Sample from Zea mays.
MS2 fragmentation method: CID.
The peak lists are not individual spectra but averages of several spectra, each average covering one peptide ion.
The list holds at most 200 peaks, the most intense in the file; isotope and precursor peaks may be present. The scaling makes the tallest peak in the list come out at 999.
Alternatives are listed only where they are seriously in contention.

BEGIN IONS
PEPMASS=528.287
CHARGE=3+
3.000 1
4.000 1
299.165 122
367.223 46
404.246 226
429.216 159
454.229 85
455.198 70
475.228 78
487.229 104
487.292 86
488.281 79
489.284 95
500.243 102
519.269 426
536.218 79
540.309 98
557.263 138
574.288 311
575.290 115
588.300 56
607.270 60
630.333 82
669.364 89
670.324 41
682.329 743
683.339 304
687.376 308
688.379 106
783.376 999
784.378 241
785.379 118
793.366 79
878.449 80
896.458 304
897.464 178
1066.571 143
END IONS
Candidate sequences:
1. VAQFAGLLTYDSLGK (almost certain, 99%)
PTMs: none
Elemental formula: C73H115N17O22
Explained intensity: 80%
Stretches of unproven order: V1-Q3, F4-A5, S12-K15
Labelled peaks: 404.25 is y4 | 519.27 is y5 | 682.33 is y6 | 783.38 is y7 | 896.46 is y8 | 1066.57 is y10 | 299.17 is b3 | 574.29 is b6 | 687.38 is b7 | 878.45 is y8-H2O | 500.24 is b5-NH3 | 557.26 is b6-NH3 | 669.36 is b7-H2O | 575.29 is b6 M+1 | 683.34 is y6 M+1 | 688.38 is b7 M+1 | 784.38 is y7 M+1 | 785.38 is y7 M+2 | 897.46 is y8 M+1